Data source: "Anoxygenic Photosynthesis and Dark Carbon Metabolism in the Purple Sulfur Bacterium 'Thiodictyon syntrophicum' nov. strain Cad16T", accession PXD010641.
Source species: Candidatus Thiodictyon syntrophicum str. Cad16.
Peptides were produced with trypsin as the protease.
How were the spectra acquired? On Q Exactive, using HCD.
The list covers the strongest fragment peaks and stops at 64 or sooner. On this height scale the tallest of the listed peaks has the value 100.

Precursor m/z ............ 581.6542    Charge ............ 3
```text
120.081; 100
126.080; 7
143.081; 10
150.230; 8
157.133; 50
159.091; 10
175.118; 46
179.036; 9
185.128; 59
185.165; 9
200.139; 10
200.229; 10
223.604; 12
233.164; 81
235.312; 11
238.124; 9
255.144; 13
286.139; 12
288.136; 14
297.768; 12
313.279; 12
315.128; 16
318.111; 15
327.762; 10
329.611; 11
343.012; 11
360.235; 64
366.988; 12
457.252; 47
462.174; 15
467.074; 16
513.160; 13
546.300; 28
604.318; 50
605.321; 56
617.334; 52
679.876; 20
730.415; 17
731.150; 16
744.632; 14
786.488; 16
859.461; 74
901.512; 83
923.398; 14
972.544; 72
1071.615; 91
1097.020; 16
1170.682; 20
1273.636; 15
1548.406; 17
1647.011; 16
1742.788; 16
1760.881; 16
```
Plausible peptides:
- IAAEGMVVIELAADGKR (confidence 99%)
Mods: none | Cleavages seen: 11 of 16 | Source protein: Elongation factor Ts (tsf, A0A2K8UCL3) | Location: 55-71 | Protein's organism: Candidatus Thiodictyon
Fragment ions:
mz,ion
175.12,y1+
360.24,y3+
546.30,y5+
617.33,y6+
730.42,y7+
859.46,y8+
972.54,y9+
1071.62,y10+
1170.68,y11+
679.88,y13++
185.13,b2+
457.25,y4-H2O+
157.13,a2+
143.08,int. AA
288.14,int. GMV
315.13,int. AADG
318.11,int. EGM